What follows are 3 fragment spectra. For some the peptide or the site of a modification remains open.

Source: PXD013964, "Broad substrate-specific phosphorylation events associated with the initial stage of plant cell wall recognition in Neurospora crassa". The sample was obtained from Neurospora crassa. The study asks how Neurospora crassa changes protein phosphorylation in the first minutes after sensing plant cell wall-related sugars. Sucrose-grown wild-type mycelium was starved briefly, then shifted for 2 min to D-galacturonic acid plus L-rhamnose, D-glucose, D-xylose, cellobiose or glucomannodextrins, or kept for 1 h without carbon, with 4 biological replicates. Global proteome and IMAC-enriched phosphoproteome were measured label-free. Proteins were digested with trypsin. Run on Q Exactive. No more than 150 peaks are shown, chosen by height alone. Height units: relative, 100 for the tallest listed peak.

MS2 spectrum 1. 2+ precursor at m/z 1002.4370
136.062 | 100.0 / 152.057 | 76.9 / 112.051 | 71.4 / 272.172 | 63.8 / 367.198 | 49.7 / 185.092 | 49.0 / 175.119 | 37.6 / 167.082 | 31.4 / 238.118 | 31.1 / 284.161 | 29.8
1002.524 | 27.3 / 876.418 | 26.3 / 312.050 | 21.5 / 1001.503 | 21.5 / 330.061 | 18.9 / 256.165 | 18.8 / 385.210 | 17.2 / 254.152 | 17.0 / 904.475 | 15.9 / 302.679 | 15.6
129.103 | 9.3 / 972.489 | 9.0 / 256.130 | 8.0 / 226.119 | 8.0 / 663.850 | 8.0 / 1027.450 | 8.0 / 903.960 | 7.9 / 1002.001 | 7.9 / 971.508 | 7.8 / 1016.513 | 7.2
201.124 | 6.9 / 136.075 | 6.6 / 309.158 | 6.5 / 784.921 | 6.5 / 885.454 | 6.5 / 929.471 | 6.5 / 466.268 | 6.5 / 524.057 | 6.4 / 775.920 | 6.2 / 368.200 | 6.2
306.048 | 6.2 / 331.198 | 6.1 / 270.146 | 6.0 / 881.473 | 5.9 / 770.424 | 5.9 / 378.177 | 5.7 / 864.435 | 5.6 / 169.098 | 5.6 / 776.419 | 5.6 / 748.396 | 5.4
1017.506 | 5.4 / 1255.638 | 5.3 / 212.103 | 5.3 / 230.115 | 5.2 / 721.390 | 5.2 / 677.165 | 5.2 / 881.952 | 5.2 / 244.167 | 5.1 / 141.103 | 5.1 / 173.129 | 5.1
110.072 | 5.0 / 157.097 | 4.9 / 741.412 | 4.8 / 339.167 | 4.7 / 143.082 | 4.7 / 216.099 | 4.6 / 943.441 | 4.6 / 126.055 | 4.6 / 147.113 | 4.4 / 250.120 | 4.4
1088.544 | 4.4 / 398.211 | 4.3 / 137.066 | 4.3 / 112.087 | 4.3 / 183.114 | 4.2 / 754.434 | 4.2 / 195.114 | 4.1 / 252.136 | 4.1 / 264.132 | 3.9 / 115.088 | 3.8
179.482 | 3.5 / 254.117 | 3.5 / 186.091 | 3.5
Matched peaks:
| m/z | ion |
|---|---|
| 112.087 | imm R-NH3 |
| 157.097 | a2 |
| 167.082 | b2-H2O |
| 175.119 | y1 |
| 185.092 | b2 |
| 212.103 | internal-AAS-H2O |
| 230.115 | internal-AAS |
| 238.118 | internal-ASP-H2O |
| 256.130 | internal-ASP |
| 256.165 | a3 |
| 272.172 | y2 |
| 284.161 | b3 |
| 367.198 | b4-H2O |
| 368.200 | b4-H2O M+1 |
| 385.210 | b4 |
| 466.268 | b5-H2O |
| 721.390 | b8-H3PO4 |
| 929.471 | y9-H3PO4 |
| 1027.450 | y9 |
| 1255.638 | y13-H3PO4 |
Putative peptide: [Acetyl]-AAVTVS[Phospho]PAASPTSTTTS[Phospho]PR, 70%; alternatively [Acetyl]-AAVTVS[Phospho]PAASPTSTT[Phospho]TSPR, 5%; alternatively [Acetyl]-AAVTVS[Phospho]PAASPTSTTT[Phospho]SPR, 5%

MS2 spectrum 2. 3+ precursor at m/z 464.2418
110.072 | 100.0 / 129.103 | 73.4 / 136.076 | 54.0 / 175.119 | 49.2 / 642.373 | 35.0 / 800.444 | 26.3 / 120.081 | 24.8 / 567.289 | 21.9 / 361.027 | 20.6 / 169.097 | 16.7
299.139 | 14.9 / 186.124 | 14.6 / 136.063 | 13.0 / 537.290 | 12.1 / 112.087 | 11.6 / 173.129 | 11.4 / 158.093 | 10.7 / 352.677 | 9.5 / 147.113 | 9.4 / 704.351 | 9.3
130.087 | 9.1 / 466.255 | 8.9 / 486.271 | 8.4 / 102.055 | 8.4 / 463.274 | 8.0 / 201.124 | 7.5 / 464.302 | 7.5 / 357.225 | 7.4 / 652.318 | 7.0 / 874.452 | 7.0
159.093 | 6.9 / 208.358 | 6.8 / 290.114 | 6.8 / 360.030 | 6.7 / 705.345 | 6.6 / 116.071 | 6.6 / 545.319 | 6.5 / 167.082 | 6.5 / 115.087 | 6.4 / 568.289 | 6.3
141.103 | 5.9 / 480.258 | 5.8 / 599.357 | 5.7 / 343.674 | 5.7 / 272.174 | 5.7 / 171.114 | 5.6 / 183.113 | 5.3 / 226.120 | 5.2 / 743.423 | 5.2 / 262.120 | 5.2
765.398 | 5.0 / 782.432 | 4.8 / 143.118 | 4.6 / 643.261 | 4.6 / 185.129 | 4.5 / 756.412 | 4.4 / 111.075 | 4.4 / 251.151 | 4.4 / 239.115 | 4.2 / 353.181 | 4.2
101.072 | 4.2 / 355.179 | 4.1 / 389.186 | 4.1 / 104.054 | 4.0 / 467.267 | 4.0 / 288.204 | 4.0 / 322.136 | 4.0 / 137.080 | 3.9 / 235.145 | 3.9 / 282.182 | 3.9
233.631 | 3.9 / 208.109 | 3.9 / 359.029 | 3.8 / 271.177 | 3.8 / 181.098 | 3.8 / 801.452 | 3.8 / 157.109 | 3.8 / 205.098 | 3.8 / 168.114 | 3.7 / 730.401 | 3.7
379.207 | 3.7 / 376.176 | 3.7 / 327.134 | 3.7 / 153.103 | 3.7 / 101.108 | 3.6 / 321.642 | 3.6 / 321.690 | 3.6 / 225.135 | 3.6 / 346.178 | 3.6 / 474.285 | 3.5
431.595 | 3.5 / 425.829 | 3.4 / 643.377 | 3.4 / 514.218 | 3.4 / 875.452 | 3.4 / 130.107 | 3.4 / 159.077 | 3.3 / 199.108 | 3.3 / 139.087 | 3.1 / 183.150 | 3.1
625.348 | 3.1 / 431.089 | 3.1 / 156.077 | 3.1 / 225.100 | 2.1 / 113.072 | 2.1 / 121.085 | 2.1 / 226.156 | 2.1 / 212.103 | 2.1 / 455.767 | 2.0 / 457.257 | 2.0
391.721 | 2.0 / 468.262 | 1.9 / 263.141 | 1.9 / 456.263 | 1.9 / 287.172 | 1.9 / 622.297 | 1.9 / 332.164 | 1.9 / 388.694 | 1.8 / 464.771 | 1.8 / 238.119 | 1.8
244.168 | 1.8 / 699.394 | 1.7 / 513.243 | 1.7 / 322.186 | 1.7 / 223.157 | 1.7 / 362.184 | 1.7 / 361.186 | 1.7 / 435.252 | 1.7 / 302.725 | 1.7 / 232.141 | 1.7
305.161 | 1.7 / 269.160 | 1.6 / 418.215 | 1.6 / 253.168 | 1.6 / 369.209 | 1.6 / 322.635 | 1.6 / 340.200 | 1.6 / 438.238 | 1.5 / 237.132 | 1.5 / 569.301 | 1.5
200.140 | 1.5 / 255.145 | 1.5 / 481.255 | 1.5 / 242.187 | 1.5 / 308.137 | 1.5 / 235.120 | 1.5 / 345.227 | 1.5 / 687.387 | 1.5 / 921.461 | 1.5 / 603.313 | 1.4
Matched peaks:
| m/z | ion |
|---|---|
| 110.072 | imm H |
| 111.075 | imm H M+1 |
| 112.087 | imm R-NH3 |
| 136.076 | imm Y |
| 137.080 | imm Y M+1 |
| 157.109 | y1-H2O |
| 158.093 | y1-NH3 |
| 175.119 | y1 |
| 226.120 | internal-APG |
| 233.631 | y4^2+ |
| 299.139 | a2 |
| 327.134 | b2 |
| 466.255 | y4 |
| 537.290 | y5 |
| 652.318 | y6 |
| 765.398 | y7 |
Putative peptide: YYVTVIDAPGHR, 60%

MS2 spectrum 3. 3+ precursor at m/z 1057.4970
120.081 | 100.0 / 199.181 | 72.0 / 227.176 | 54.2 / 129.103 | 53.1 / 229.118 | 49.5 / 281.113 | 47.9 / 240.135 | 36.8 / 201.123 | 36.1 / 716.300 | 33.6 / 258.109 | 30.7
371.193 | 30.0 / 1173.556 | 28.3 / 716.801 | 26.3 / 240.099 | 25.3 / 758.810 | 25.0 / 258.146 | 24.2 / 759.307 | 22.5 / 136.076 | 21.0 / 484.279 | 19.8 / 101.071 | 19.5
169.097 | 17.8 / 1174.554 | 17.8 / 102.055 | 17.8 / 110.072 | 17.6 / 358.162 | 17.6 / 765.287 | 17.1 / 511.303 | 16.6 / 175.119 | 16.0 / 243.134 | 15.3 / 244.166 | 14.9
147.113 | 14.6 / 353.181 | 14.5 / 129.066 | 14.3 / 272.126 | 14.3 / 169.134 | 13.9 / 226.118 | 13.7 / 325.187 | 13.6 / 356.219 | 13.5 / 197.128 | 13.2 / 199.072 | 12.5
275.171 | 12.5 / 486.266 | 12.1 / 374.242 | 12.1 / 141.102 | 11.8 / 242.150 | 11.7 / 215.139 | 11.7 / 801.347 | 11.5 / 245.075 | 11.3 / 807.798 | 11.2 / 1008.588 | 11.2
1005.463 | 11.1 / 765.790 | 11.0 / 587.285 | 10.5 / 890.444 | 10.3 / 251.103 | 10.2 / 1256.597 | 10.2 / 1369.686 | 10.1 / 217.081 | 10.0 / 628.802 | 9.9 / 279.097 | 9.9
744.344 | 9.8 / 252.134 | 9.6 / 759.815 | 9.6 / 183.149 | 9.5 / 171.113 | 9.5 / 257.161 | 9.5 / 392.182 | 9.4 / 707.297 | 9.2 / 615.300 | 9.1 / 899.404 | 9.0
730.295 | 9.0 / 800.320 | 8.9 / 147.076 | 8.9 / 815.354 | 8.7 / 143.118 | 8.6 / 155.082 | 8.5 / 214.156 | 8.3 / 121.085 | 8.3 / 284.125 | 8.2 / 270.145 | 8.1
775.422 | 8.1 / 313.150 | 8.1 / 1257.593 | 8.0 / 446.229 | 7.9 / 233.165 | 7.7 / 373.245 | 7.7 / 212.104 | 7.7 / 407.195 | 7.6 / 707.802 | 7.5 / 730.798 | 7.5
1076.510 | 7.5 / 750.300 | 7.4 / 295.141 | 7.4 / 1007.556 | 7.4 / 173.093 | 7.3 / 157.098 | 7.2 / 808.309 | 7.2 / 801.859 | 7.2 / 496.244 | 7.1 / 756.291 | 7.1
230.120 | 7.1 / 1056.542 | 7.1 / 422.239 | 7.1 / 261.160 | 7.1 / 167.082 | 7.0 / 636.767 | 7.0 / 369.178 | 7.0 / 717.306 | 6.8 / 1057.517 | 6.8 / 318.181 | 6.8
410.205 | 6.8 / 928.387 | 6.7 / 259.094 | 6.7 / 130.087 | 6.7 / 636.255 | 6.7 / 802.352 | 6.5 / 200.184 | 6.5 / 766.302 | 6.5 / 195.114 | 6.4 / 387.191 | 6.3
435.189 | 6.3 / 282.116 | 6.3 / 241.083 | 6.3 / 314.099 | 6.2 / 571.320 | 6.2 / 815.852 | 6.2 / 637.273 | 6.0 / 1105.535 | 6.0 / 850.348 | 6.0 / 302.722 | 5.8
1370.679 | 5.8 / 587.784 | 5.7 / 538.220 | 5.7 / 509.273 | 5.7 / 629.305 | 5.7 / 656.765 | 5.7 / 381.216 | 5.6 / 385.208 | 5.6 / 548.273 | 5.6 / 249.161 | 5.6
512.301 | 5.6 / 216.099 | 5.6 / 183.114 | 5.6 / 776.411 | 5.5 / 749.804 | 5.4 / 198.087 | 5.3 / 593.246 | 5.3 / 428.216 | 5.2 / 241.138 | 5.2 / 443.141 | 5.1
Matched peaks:
| m/z | ion |
|---|---|
| 101.071 | imm Q |
| 102.055 | imm E |
| 110.072 | imm H |
| 129.103 | y1-H2O |
| 130.087 | y1-NH3 |
| 136.076 | imm Y |
| 147.113 | y1 |
| 199.181 | a2 |
| 200.184 | a2 M+1 |
| 227.176 | b2 |
| 257.161 | y2-H2O |
| 258.146 | y2-NH3 |
| 272.126 | internal-GVD |
| 275.171 | y2 |
| 284.125 | internal-PAD |
| 353.181 | internal-LEQ-H2O |
| 356.219 | b3 |
| 358.162 | internal-IDE |
| 371.193 | internal-LEQ |
| 374.242 | y3 |
| 385.208 | internal-LGVD |
| 392.182 | internal-DYI |
| 428.216 | internal-EQLG |
| 435.189 | internal-GVDY |
| 484.279 | b4 |
| 511.303 | y4 |
| 587.285 | y10^2+ |
| 587.784 | y10^2+ M+1 |
| 628.802 | y11-H3PO4^2+ |
| 629.305 | y11-H3PO4^2+ M+1 |
| 775.422 | y6 |
| 890.444 | y7 |
| 1005.463 | y8 |
| 1076.510 | y9 |
| 1173.556 | y10 |
| 1174.554 | y10 M+1 |
| 1256.597 | y11-H3PO4 |
| 1257.593 | y11-H3PO4 M+1 |
| 1369.686 | y12-H3PO4 |
| 1370.679 | y12-H3PO4 M+1 |
Putative peptide: ILEQLGVDYIDESEVLT[Phospho]PADDTYHVQK, 98%
Mods: phosphorylation on T17